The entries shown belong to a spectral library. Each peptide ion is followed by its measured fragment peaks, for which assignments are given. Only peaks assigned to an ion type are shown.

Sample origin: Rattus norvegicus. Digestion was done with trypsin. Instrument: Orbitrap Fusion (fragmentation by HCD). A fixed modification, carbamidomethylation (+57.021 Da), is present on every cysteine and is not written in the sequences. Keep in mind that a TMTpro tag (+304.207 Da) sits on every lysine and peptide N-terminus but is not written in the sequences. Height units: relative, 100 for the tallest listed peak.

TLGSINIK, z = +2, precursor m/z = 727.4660
(305.214,43.1) (cleaved tag)
(378.267,12.0) (a1)
(406.262,64.2) (b1)
(451.320,100.0) (y1)
(491.351,7.2) (a2)
(501.335,6.4) (b2-H2O)
(519.346,27.7) (b2)
(564.404,24.8) (y2)
(576.367,24.6) (b3)
(635.405,14.1) (a4)
(645.389,13.6) (b4-H2O)
(661.420,4.9) (y3-NH3)
(663.400,50.2) (b4)
(678.447,41.9) (y3)
(748.489,13.0) (a5)
(758.474,12.3) (b5-H2O)
(776.484,19.7) (b5)
(791.530,9.0) (y4)
(862.531,5.2) (a6)
(878.563,6.4) (y5)
(890.526,49.0) (b6)
(935.584,14.9) (y6)
(975.616,6.4) (a7)
(1003.610,19.2) (b7)
(1048.669,9.6) (y7)
Certainty: confident

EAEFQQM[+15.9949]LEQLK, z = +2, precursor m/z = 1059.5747
(120.081,11.9) (immonium F)
(240.098,4.9) (internal EQ-H2O)
(258.109,4.7) (internal EQ)
(276.134,10.1) (internal FQ)
(305.214,31.5) (cleaved tag)
(406.262,52.6) (a1)
(434.257,65.1) (b1)
(451.320,100.0) (y1)
(477.299,8.1) (a2)
(505.294,45.1) (b2)
(564.404,43.7) (y2)
(606.342,16.8) (a3)
(634.337,82.6) (b3)
(674.452,5.6) (y3-H2O)
(675.435,22.4) (y3-NH3)
(692.463,24.9) (y3)
(753.411,23.6) (a4)
(781.404,48.2) (b4)
(803.494,8.0) (y4-H2O)
(821.505,19.0) (y4)
(881.466,8.5) (a5)
(909.463,49.5) (b5)
(934.589,12.5) (y5)
(1009.526,7.9) (a6)
(1017.626,20.3) (y6-CH4SO)
(1037.521,44.5) (b6)
(1120.558,21.1) (b7-CH4SO)
(1145.680,6.1) (y7-CH4SO)
(1233.640,10.6) (b8-CH4SO)
(1362.682,10.2) (b9-CH4SO)
(1420.809,8.5) (y9-CH4SO)
(1426.680,6.2) (b9)
(1490.741,10.7) (b10-CH4SO)
Certainty: confident

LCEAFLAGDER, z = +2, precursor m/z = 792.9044
(120.081,12.1) (immonium F)
(158.092,4.9) (y1-NH3)
(175.119,34.7) (y1)
(286.151,7.7) (y2-H2O)
(287.135,8.3) (y2-NH3)
(290.080,3.0) (internal CE)
(304.161,100.0) (y2)
(305.214,19.8) (cleaved tag)
(361.117,6.8) (internal CEA)
(390.303,13.8) (a1)
(418.298,25.8) (b1)
(508.186,3.0) (internal CEAF)
(530.220,2.8) (y5-NH3)
(547.247,4.9) (y5)
(578.329,4.5) (b2)
(660.331,3.5) (y6)
(707.371,9.1) (b3)
(778.409,17.8) (b4)
(807.399,3.5) (y7)
(878.436,11.1) (y8)
(897.480,4.0) (a5)
(925.476,11.7) (b5)
(1038.560,4.1) (b6)
(1167.506,4.5) (y10)
Certainty: confident

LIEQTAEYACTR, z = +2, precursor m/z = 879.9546
(136.076,11.2) (immonium Y)
(158.093,11.7) (y1-NH3)
(175.119,29.6) (y1)
(259.140,7.1) (y2-NH3)
(276.167,9.2) (y2)
(305.214,57.0) (cleaved tag)
(364.150,6.4) (internal AEY)
(390.303,54.6) (a1)
(418.298,100.0) (b1)
(419.170,15.4) (y3-NH3)
(436.197,6.7) (y3)
(507.235,10.3) (y4)
(531.383,29.6) (b2)
(660.425,22.0) (b3)
(670.298,50.5) (y5)
(788.484,12.1) (b4)
(799.338,7.0) (y6)
(870.376,12.5) (y7)
(889.529,7.1) (b5)
(890.534,7.2) (b5 13C)
(971.423,8.4) (y8)
(972.429,9.7) (y8 13C)
(1082.466,7.6) (y9-NH3)
(1083.462,9.0) (y9-NH3 13C)
(1089.609,7.6) (b7)
(1099.483,10.9) (y9)
(1228.522,7.1) (y10)
(1341.606,7.5) (y11)
Certainty: confident